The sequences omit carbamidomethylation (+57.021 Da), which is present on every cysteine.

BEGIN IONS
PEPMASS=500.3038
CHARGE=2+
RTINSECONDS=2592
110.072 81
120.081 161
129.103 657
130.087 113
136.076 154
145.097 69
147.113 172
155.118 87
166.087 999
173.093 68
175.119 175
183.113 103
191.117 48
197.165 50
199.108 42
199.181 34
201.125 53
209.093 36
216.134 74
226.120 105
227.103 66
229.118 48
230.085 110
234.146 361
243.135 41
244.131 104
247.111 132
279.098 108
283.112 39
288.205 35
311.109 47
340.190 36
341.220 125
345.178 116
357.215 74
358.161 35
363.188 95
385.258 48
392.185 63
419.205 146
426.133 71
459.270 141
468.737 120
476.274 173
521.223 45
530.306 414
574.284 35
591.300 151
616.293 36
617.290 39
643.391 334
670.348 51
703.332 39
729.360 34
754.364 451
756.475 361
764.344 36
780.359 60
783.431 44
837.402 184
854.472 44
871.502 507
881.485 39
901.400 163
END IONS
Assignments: y1 +R (175.119); y4 +ANV (459.270); y5 +A (530.306); y6 +L (643.391); y7 +L (756.475); y8 +D (871.502); b2 +KD (244.131); b3 +L (357.215); y8-NH3 (854.472); b2-H2O (226.120); b2-NH3 (227.103); b3-NH3 (340.190); a2 (216.134)
Shortlist: {"KDLLAANVR": 0.99}
Formula: C43H78N14O13 | Calculated monoisotopic mass: 998.5873 Da | Intensity explained: 28% | Bonds covered: 6 of 8 | Precursor neutral mass: 998.593 Da
Looks chimeric with: VM(ox)YDLESK/2 at m/z 500.74, with y1 (147.113); y2 (234.146); b2 (247.111); y3 (363.188); y4 (476.274); y5 (591.300); y6 (754.364); y7 (901.400)

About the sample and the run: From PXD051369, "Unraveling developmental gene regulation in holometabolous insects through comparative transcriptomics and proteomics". The analysed material came from Bombyx mori. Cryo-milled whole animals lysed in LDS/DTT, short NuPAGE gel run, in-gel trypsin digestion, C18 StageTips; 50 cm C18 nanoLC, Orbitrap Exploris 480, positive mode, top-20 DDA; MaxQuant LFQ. The sample: material: whole animal; time: pupa, day 3 post-pupation; stage: pupa. The proteins had been digested by trypsin. Which instrument and fragmentation? Orbitrap Exploris 480 and HCD.